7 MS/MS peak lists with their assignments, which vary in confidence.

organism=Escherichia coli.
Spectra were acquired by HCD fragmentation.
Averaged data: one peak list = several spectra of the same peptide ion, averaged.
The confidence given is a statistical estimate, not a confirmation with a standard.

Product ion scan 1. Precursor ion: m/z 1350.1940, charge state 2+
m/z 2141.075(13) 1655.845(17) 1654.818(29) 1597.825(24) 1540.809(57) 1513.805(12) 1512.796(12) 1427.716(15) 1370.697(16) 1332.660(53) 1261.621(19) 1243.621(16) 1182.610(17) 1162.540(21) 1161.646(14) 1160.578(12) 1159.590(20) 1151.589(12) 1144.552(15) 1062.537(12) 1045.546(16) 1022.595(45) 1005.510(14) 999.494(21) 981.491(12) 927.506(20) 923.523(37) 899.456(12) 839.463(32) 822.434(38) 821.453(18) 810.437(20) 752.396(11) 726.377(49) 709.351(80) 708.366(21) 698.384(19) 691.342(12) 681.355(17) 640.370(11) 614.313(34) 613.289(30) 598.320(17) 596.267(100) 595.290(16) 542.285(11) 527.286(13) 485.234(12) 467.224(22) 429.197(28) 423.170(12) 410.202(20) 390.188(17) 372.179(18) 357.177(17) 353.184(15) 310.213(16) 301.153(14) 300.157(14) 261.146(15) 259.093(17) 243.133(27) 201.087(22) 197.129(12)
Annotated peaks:
261.146  y(2) +EL
390.188  y(3) +E
1045.546  y(10)
1159.590  y(12) +GG
201.087  b(2) +AE
429.197  b(4) +LD
614.313  b(6) +GK
810.437  b(8) +PV
923.523  b(9) +I
1022.595  b(10) +V
1182.610  b(11) +C(+57.02)
1370.697  b(13) +ST
1427.716  b(14) +G
1540.809  b(15) +I
1597.825  b(16) +G
1654.818  b(17) +G
243.133  y(2)-18
372.179  y(3)-18
542.285  y(5)-18
1005.510  b(21)-17^2
1512.796  a(15)
300.157  AVE internal
301.153  DGK internal
310.213  PVI internal
1160.578  y(12) isotope
1513.805  a(15) isotope
1655.845  b(17) isotope
Assignment: AELDGKPVIVC(+57.02)STGIGGPSTSIAVEEL
Confidence: near certain, 99%

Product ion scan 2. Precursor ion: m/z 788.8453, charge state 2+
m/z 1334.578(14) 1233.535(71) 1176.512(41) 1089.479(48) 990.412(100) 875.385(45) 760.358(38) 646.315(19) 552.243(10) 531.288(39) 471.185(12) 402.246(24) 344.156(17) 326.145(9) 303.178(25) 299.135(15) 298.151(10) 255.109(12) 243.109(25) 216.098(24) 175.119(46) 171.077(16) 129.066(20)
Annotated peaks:
175.119  y(1) +R
303.178  y(2) +Q
402.246  y(3) +V
531.288  y(4) +E
646.315  y(5) +D
760.358  y(6) +N
875.385  y(7) +D
990.412  y(8) +D
1089.479  y(9) +V
1176.512  y(10) +S
1233.535  y(11) +G
1334.578  y(12) +T
129.066  b(2) +AG
243.109  b(3) +N
344.156  b(4) +T
326.145  b(4)-18
471.185  b(6)-17
216.098  NT internal
Assignment: AGNTGSVDDNDEVQR
Confidence: near certain, 99%

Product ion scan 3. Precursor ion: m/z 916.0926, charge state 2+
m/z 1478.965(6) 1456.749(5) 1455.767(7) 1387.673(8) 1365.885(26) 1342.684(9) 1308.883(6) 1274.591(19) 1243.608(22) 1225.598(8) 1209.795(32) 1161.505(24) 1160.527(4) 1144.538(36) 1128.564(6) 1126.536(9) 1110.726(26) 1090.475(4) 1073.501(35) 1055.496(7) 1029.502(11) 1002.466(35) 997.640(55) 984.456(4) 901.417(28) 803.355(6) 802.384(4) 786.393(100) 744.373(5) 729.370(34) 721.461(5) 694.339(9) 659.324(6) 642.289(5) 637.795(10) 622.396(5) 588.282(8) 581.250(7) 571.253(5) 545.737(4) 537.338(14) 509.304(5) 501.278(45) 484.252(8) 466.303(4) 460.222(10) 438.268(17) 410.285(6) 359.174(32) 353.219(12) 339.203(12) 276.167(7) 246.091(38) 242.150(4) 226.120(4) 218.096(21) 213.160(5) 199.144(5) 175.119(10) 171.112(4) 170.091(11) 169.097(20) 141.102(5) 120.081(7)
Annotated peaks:
175.119  y(1) +R
997.640  y(9)
1110.726  y(10) +L
1209.795  y(11) +V
1365.885  y(13) +GV
1478.965  y(14) +L
353.219  b(4)
466.303  b(5) +L
622.396  b(7) +GV
721.461  b(8) +V
Assignment: AIPALGVVLPLLTILTAR
Confidence: very likely, 90%

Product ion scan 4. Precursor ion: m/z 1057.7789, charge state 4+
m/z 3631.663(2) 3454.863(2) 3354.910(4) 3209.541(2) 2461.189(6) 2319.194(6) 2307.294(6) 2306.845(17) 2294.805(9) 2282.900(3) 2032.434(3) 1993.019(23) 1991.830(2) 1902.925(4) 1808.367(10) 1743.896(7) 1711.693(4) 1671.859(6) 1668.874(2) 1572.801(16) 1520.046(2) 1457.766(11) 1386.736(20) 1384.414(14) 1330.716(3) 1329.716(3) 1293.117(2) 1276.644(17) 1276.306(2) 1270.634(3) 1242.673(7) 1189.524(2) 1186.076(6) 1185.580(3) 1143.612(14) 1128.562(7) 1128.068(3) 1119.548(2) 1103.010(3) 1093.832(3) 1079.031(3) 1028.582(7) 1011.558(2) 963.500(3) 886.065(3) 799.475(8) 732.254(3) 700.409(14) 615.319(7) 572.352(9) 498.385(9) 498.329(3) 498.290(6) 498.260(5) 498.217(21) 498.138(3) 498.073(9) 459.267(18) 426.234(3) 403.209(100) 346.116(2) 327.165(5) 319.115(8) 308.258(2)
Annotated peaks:
459.267  y(4)
572.352  y(5) +L
700.409  y(6) +Q
799.475  y(7) +V
1028.582  y(9) +QT
1143.612  y(10) +D
1242.673  y(11) +V
1329.716  y(12) +S
1386.736  y(13) +G
1457.766  y(14) +A
1572.801  y(15) +D
1671.859  y(16) +V
1902.925  y(18) +C(+57.02)A
1128.068  b(23)^2
1276.306  b(39)^3
1011.558  y(9)-17
1119.548  b(23)-17^2
1128.562  b(23)^2 isotope
1330.716  y(12) isotope
Assignment: AALADTTTVN(+0.98)GGTVHFKGEVVNAAC(+57.02)AVDAGSVDQTVQLGQVR
Confidence: likely, 75%
Close rivals: AALADTTTVNGGTVHFKGEVVN(+0.98)AAC(+57.02)AVDAGSVDQTVQLGQVR, long shot, 15%
Localization is not certain.

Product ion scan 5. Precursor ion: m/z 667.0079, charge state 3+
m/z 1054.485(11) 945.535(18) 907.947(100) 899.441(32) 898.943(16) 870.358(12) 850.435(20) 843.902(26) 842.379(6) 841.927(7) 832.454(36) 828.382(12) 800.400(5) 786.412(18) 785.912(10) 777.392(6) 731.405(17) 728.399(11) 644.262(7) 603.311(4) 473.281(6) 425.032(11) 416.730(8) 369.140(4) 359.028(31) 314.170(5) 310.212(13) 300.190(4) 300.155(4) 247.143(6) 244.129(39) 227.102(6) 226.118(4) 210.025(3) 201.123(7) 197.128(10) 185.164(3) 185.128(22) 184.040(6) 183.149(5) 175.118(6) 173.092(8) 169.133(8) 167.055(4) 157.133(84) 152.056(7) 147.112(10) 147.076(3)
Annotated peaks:
147.112  y(1) +K
731.405  y(6)
832.454  y(7) +T
416.730  y(7)^2
945.535  y(8) +L
728.399  y(12)^2
785.912  y(13)^2 +D
850.435  y(14)^2 +E
907.947  y(15)^2 +D
185.128  b(2) +AI
300.155  b(3) +D
828.382  b(7)
1054.485  b(9) +PE
777.392  y(13)-17^2
841.927  y(14)-17^2
898.943  y(15)-18^2
899.441  y(15)-17^2
157.133  a(2)
800.400  a(7)
173.092  TA internal
226.118  QP internal
227.102  PE internal
786.412  y(13)^2 isotope
Assignment: AIDEDRQPELTAERVEK
Confidence: near certain, 99%

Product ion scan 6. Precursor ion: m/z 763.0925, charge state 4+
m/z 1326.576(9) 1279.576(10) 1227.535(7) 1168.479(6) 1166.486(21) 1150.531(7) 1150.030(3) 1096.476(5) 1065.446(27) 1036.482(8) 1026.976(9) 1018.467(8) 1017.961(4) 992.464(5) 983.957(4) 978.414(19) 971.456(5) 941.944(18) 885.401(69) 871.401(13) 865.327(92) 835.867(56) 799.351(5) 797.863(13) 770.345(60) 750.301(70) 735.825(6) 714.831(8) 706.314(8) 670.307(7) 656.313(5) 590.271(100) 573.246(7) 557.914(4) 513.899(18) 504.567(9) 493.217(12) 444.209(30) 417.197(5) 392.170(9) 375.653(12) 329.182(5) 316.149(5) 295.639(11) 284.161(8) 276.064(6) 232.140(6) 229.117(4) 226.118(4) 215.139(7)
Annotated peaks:
232.140  y(2) +GR
392.170  y(3) +C(+57.02)
493.217  y(4) +T
590.271  y(5) +P
295.639  y(5)^2
750.301  y(6) +C(+57.02)
375.653  y(6)^2
865.327  y(7) +D
978.414  y(8) +I
1065.446  y(9) +S
1166.486  y(10) +T
1279.576  y(11) +L
329.182  b(3) +AEK
444.209  b(4) +D
670.307  b(6) +PE
799.351  b(7) +E
557.914  b(15)^3
1036.482  b(19)^2
1150.531  b(21)^2 +ID
573.246  y(5)-17
983.957  b(18)-18^2
215.139  LT internal
229.117  ID internal
276.064  DC(+57.02) internal
316.149  SID internal
417.197  TSID internal
Assignment: AEKDPEEGGMRPN(+0.98)QMVLTSIDC(+57.02)PTC(+57.02)GR
Confidence: near certain, 98%

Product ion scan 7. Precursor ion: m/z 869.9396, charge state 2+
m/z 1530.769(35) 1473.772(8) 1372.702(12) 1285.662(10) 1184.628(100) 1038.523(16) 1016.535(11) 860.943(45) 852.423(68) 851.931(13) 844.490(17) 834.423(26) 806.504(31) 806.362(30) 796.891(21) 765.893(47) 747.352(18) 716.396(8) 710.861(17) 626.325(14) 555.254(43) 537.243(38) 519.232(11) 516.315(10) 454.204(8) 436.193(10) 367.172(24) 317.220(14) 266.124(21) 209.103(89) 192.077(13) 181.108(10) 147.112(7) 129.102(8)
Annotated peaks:
147.112  y(1) +K
317.220  y(3) +AV
516.315  y(5) +AQ
716.396  y(7) +AE
844.490  y(8) +K
1016.535  y(10) +GD
1184.628  y(12) +PA
1285.662  y(13) +T
1372.702  y(14) +S
1473.772  y(15) +T
1530.769  y(16) +G
765.893  y(16)^2
834.423  y(17)^2 +H
209.103  b(2) +AH
266.124  b(3) +G
367.172  b(4) +T
454.204  b(5) +S
555.254  b(6) +T
747.352  b(16)^2
796.891  b(17)^2 +V
129.102  y(1)-18
436.193  b(5)-18
537.243  b(6)-18
181.108  a(2)
860.943  precursor-18^2
Assignment: AHGTSTPAGDKAEAQAVK
Confidence: near certain, 99%